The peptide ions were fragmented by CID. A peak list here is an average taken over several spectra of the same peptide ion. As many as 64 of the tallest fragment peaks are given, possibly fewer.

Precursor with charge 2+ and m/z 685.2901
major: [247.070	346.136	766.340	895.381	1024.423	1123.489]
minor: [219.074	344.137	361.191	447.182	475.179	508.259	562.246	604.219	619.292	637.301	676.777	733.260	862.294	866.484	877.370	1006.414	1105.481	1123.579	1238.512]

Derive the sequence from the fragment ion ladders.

Taking the precursor at m/z 685.2901 with its charge of 2+, we get a neutral mass of 1368.566 Da.

y ladder (C-terminus first), start = water + proton (19.018):
y2 361.191: +342.173 = possibly R + W (order not shown)
y3 508.259: +147.068 = F
y4 637.301: +129.042 = E
y5 766.340: +129.039 = E
y6 895.381: +129.041 = E
y7 1024.423: +129.042 = E
y8 1123.489: +99.066 = V
y9 1238.512: +115.023 = D
Delta mass, final y ion to intact peptide (MH+): 131.06 = M

b ions in order from the N-terminus, measured from a proton (1.007):
b2 247.070: +246.063 = possibly D + M (order not shown)
b3 346.136: +99.066 = V
b4 475.179: +129.043 = E
b5 604.219: +129.040 = E
b6 733.260: +129.041 = E
b7 862.294: +129.034 = E
From the last b ion to the whole peptide (MH+, less water): 489.27 = a gap, left open

The steps fix MDVEEEEF{342.173}, where a mass stands for residues that they leave open.

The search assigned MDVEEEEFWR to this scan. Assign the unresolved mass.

342.173 = WR (calculated 342.180)
Calculated mass 1368.566 Da; observed 1368.566 Da.

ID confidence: very strong, 99%
Ion assignments:
m/z 219.074: a2
m/z 247.070: b2
m/z 344.137: DVE internal
m/z 346.136: b3
m/z 361.191: y2
m/z 447.182: a4
m/z 475.179: b4
m/z 508.259: y3
m/z 562.246: y8(2+)
m/z 604.219: b5
m/z 619.292: y4-H2O
m/z 637.301: y4
m/z 733.260: b6
m/z 766.340: y5
m/z 862.294: b7
m/z 877.370: y6-H2O
m/z 895.381: y6
m/z 1006.414: y7-H2O
m/z 1024.423: y7
m/z 1105.481: y8-H2O
m/z 1123.489: y8
m/z 1238.512: y9